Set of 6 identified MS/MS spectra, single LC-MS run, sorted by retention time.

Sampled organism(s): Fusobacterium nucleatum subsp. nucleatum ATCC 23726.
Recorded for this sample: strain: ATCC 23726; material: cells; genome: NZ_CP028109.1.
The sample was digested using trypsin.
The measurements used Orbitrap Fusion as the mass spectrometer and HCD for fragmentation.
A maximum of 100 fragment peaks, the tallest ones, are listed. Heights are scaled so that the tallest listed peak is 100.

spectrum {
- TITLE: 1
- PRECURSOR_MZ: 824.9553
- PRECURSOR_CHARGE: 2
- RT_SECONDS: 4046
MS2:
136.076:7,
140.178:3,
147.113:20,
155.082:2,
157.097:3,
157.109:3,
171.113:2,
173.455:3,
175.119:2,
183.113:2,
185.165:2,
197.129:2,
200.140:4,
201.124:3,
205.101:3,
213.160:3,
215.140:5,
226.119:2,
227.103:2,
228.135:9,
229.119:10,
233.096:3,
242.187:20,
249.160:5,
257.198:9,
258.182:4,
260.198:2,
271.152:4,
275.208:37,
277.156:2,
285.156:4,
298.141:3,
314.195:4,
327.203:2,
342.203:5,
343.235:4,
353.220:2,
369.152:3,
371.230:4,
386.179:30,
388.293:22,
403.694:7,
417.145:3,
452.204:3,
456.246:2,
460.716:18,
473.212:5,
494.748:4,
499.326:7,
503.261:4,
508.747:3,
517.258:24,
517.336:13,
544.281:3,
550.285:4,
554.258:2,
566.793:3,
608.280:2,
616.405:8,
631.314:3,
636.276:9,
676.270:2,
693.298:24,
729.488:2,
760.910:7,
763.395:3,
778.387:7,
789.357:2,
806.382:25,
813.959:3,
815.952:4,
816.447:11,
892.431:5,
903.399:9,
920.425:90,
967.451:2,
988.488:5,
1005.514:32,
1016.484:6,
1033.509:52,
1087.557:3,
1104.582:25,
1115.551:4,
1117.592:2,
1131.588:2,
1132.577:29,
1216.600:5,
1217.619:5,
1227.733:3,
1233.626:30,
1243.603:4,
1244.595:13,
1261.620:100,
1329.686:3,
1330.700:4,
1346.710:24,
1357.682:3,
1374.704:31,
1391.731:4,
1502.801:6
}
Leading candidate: RNDSYGLNIVELKK
Posterior probability: 99%
Mass error: +1.0 ppm
Intensity explained: 87%
Cleavages seen: 12 of 13
Protein's organism: Fusobacterium nucleatum
Neutral mass: 1647.896 Da
Fragment assignments: immonium Y (136.08), y1 (147.11), GL internal (171.11), IV-CO internal (185.17), LN-CO internal (200.14), VE-CO internal (201.12), IV internal (213.16), LN internal (228.14), VE internal (229.12), LK internal (242.19), y2-H2O (257.20), y2-NH3 (258.18), b2 (271.15), y2 (275.21), GLN internal (285.16), NIV internal (327.20), IVE internal (342.20), ELK-H2O internal (353.22), b3-NH3 (369.15), ELK internal (371.23), b3 (386.18), y3 (388.29), b7^2 (403.69), b8-NH3^2 (452.20), NIVE internal (456.25), b8^2 (460.72), b4 (473.21), y4-H2O (499.33), b9-NH3^2 (508.75), b9^2 (517.26), y4 (517.34), b10^2 (566.79), a5 (608.28), y5 (616.41), b11^2 (631.31), b5 (636.28), b6-NH3 (676.27), b6 (693.30), y6 (729.49), a7 (778.39), b7-NH3 (789.36), b7 (806.38), parent-H2O^2 (815.95), parent-NH3^2 (816.45), a8 (892.43), b8-NH3 (903.40), b8 (920.43), a9 (1005.51), b9-NH3 (1016.48), b9 (1033.51), a10 (1104.58), b10-NH3 (1115.55), b10 (1132.58), a11 (1233.63), b11-H2O (1243.60), b11-NH3 (1244.60), b11 (1261.62), a12 (1346.71), b12-NH3 (1357.68), b12 (1374.70), b13 (1502.80)

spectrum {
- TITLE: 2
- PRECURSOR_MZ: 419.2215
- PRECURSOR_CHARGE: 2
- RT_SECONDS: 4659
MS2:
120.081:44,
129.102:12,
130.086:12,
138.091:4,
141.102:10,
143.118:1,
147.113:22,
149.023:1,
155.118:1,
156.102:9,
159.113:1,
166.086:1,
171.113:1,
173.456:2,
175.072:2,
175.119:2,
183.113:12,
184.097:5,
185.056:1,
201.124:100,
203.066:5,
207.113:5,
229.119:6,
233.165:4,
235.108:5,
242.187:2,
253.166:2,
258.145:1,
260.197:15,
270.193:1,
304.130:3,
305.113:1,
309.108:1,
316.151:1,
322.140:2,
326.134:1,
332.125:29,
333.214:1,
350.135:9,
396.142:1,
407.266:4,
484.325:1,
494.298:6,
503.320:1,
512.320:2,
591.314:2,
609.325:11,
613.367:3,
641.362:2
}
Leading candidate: DLDSFIK
Posterior probability: 99%
Mass error: +0.6 ppm
Intensity explained: 78%
Cleavages seen: 5 of 6
Protein's organism: Fusobacterium nucleatum
Neutral mass: 836.428 Da
Fragment assignments: immonium F (120.08), y1-H2O (129.10), y1-NH3 (130.09), y1 (147.11), DS-CO internal (175.07), DS-H2O internal (185.06), a2 (201.12), DS internal (203.07), SF-CO internal (207.11), b2 (229.12), SF internal (235.11), y2-H2O (242.19), y2 (260.20), a3 (316.15), b3-H2O (326.13), DSF-H2O internal (332.13), DSF internal (350.14), y3 (407.27), y4 (494.30), y5-H2O (591.31), y5 (609.33)

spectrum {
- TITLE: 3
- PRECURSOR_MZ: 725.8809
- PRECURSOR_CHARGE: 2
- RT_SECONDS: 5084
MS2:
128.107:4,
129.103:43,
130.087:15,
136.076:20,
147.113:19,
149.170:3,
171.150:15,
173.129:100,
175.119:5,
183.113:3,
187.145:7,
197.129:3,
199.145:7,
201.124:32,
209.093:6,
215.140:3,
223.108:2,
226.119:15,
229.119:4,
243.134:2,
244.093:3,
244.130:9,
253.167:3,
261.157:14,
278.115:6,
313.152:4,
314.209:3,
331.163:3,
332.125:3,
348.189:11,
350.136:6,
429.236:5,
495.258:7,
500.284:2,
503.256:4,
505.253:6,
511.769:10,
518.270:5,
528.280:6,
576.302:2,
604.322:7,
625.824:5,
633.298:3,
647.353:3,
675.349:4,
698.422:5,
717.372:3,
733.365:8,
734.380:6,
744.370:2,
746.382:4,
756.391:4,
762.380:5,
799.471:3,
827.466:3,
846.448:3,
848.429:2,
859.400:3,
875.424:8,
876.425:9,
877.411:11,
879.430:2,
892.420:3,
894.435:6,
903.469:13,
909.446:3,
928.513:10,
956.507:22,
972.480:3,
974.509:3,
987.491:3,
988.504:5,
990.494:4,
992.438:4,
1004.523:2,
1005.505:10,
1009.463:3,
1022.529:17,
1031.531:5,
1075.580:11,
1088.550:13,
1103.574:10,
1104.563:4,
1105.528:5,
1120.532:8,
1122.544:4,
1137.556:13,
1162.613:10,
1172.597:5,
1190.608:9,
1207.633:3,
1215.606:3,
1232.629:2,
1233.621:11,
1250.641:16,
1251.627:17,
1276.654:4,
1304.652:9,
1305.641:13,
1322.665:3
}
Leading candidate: SILDLREEFSNK
Posterior probability: 99%
Mass error: +0.6 ppm
Intensity explained: 59%
Cleavages seen: 10 of 11
Protein's organism: Fusobacterium nucleatum
Neutral mass: 1449.747 Da
Fragment assignments: y1-H2O (129.10), y1-NH3 (130.09), y1 (147.11), a2 (173.13), b2-H2O (183.11), b2 (201.12), LD internal (229.12), y2-NH3 (244.13), y2 (261.16), b3 (314.21), y3-NH3 (331.16), y3 (348.19), b4 (429.24), y4 (495.26), y8-NH3^2 (503.26), y8^2 (511.77), LREE internal (528.28), y10^2 (625.82), b6 (698.42), parent-NH3^2 (717.37), a7 (799.47), b7 (827.47), y7-NH3 (892.42), y7 (909.45), a8 (928.51), b8 (956.51), y8-H2O (1004.52), y8-NH3 (1005.51), y8 (1022.53), a9 (1075.58), b9 (1103.57), y9-NH3 (1120.53), y9 (1137.56), a10 (1162.61), b10-H2O (1172.60), b10 (1190.61), y10-H2O (1232.63), y10-NH3 (1233.62), y10 (1250.64), a11 (1276.65), b11 (1304.65)

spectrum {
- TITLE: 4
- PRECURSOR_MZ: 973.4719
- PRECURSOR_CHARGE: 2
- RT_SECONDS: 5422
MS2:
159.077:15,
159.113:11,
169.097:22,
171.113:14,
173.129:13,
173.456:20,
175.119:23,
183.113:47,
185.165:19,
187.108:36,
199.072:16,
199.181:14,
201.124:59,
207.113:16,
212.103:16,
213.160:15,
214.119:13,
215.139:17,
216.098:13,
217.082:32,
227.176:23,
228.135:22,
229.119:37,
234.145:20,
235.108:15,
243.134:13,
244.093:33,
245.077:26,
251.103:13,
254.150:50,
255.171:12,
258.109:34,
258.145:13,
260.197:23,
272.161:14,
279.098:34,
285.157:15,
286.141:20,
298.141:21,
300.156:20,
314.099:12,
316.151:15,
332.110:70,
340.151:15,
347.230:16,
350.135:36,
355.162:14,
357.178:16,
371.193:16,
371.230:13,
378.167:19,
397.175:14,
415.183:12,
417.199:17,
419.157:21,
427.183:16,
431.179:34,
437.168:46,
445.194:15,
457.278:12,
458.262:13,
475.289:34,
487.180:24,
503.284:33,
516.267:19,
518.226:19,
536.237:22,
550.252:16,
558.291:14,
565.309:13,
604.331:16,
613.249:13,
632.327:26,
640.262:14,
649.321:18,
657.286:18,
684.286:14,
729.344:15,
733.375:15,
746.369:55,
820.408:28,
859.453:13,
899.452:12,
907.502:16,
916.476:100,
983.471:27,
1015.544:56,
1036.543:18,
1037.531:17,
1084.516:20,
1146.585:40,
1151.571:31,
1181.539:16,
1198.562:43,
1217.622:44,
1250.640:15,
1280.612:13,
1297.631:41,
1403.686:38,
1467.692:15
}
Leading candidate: ISAYDVVNTYSEEQLSK
Posterior probability: 99%
Mass error: -1.2 ppm
Intensity explained: 28%
Cleavages seen: 13 of 16
Protein's organism: Fusobacterium nucleatum
Neutral mass: 1944.929 Da
Fragment assignments: a2 (173.13), b2-H2O (183.11), b2 (201.12), y2 (234.15), b3-H2O (254.15), b3 (272.16), y3 (347.23), AYD internal (350.14), EQL internal (371.19), YDV internal (378.17), SAYD internal (437.17), y4-H2O (457.28), y4-NH3 (458.26), y4 (475.29), b5 (550.25), y5 (604.33), b6 (649.32), y6 (733.38), y7 (820.41), y8 (983.47), y9 (1084.52), y10-NH3 (1181.54), y10 (1198.56), y11-NH3 (1280.61), y11 (1297.63)

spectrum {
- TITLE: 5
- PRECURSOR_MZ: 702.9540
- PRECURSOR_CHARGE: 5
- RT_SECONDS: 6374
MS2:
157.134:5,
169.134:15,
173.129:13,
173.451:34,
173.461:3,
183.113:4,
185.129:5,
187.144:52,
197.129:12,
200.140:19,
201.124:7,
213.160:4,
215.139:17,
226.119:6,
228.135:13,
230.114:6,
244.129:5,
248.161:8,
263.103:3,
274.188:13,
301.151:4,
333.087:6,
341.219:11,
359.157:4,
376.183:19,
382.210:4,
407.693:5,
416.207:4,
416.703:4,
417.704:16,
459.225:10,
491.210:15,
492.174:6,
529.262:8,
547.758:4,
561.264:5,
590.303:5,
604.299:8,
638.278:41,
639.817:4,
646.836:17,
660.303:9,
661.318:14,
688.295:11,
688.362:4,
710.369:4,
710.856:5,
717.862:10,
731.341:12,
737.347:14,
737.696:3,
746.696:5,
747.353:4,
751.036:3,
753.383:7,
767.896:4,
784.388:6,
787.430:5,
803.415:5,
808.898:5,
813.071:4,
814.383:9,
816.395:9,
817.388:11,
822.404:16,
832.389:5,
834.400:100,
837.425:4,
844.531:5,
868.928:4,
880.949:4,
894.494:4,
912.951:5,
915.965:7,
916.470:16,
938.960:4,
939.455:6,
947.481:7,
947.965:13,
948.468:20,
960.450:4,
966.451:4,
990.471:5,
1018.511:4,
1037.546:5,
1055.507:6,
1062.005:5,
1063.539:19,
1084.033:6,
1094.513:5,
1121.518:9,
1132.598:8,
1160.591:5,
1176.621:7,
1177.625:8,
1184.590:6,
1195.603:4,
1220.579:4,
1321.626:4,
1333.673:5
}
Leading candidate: VDKGEMATQALSIMEDRPHQINVLPVFDNDK
Posterior probability: 99%
Mass error: +1.5 ppm
Intensity explained: 39%
Cleavages seen: 17 of 30
Protein's organism: Fusobacterium nucleatum
Neutral mass: 3509.734 Da
Fragment assignments: y2-H2O (244.13), DKG internal (301.15), y3-NH3 (359.16), y3 (376.18), b4-H2O (382.21), b8-H2O^2 (407.69), y7^2 (417.70), PVFD internal (459.23), y4 (491.21), FDND internal (492.17), b5 (529.26), PHQIN internal (590.30), y5 (638.28), b6 (660.30), PVFDND internal (688.30), b7 (731.34), y6 (737.35), b20^3 (746.70), b21^3 (784.39), b8-H2O (814.38), y7-H2O (816.40), b22^3 (822.40), b8 (832.39), y7 (834.40), y8 (947.48), b9 (960.45), y17^2 (1018.51), b19^2 (1055.51), y18^2 (1084.03), y10 (1160.59)

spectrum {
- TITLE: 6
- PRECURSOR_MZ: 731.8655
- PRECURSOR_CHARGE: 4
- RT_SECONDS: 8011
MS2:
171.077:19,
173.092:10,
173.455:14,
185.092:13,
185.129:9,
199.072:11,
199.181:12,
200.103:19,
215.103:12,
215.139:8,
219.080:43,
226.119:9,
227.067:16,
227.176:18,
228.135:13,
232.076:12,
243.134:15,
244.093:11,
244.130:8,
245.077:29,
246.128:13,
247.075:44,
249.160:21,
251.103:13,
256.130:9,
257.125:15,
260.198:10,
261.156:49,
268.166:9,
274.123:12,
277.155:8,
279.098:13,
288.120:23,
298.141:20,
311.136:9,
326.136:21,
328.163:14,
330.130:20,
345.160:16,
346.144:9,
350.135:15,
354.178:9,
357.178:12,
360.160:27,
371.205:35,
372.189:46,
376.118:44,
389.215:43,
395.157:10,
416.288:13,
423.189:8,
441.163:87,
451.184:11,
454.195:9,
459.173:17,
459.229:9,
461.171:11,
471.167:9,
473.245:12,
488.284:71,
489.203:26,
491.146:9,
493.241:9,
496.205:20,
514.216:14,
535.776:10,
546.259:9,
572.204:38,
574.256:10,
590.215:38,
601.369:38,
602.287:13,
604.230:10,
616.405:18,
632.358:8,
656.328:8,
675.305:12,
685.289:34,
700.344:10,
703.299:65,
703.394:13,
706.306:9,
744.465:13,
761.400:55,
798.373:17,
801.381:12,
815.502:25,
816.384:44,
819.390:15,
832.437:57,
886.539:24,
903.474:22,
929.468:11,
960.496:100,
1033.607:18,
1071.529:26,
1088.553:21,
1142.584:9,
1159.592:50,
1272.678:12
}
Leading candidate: EDVDMIILATTTADYIAQGAAC(cam)IVQNK
Posterior probability: 99%
Mass error: +0.7 ppm
Intensity explained: 68%
Cleavages seen: 17 of 26
Protein's organism: Fusobacterium nucleatum
Neutral mass: 2923.433 Da
Fragment assignments: AT internal (173.09), LA internal (185.13), II-CO internal (199.18), AQ internal (200.10), DV internal (215.10), b2-H2O (227.07), II internal (227.18), VQ internal (228.14), AC(cam) internal (232.08), y2-NH3 (244.13), b2 (245.08), C(cam)I-CO internal (246.13), YI-CO internal (249.16), DY-CO internal (251.10), AQG internal (257.13), y2 (261.16), C(cam)I internal (274.12), YI internal (277.16), DY internal (279.10), TAD internal (288.12), b3-H2O (326.14), AQGA internal (328.16), DVD internal (330.13), AC(cam)I internal (345.16), VDM internal (346.14), ADY internal (350.14), DMI internal (360.16), y3-H2O (371.21), y3-NH3 (372.19), y3 (389.22), b4-H2O (441.16), TADY internal (451.18), b4 (459.17), VDMI internal (459.23), DVDM internal (461.17), DMII internal (473.25), y4 (488.28), b5-H2O (572.20), b5 (590.22), y5 (601.37), a6 (675.31), b6-H2O (685.29), b6 (703.30), y6 (761.40), b7-H2O (798.37), b7 (816.38), y7 (832.44), y8 (903.47), b8 (929.47), y9 (960.50), y10-NH3 (1071.53), y10 (1088.55), y11 (1159.59), y12 (1272.68)
Likely interfering peptide: DMELIELNEAFAAQSLGVIK/3 at m/z 731.05, with b2 (247.08), y2 (260.20), b3 (376.12), y4 (416.29), b4 (489.20), b5 (602.29), y6 (616.41), y7 (744.47), y8 (815.50), y9 (886.54), y10 (1033.61)